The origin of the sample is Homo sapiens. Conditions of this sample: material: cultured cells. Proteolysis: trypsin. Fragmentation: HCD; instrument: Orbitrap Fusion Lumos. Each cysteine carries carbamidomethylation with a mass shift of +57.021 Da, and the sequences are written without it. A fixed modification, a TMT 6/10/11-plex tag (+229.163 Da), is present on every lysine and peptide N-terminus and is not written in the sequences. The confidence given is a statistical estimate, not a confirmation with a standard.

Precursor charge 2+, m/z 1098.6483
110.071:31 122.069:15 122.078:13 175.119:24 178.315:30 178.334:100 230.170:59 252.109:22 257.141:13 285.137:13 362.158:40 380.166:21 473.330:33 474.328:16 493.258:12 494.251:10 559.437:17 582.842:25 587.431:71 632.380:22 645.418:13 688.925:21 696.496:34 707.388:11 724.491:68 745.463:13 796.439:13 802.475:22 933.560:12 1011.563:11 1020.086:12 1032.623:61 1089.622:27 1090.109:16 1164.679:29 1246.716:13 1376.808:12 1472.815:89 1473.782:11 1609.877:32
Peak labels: 175.119: y_1; 707.388: y_6; 933.560: y_8; 1032.623: y_9; 1246.716: y_11; 1472.815: y_13; 1609.877: y_14; 587.431: b_1; 724.491: b_2; 1164.679: b_6; 632.380: b_7++; 688.925: b_8++; 745.463: b_9++; 802.475: b_10++; 796.439: y_14-H2O++; 559.437: a_1; 696.496: a_2; 110.071: imm. H; 230.170: cleaved tag
Top hit: KHPEVDVLINFASLR (secure)
Modifications: only the fixed ones
Explained intensity: 58%
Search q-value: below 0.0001
Observed mass: 2195.282 Da